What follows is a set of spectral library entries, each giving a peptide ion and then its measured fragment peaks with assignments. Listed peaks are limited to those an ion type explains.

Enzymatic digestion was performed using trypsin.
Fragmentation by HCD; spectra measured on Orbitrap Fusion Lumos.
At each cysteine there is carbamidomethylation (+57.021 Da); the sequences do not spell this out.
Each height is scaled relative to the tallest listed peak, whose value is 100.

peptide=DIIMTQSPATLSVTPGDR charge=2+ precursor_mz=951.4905
1113.592 , 100 y(11)
1200.624 , 60 y(12)
1429.731 , 31 y(14)
215.139 , 31 internal TL
175.119 , 29 y(1)
342.203 , 28 b(3)
545.269 , 26 y(5)
1328.682 , 24 y(13)
731.369 , 23 y(7)
1560.772 , 16 y(15)
324.192 , 14 b(3)-18
1311.664 , 12 y(13)-17
945.503 , 12 y(9)
844.454 , 11 y(8)
230.114 , 11 internal TQ
212.103 , 8 internal TQ-18
Confidence in the match: 0.99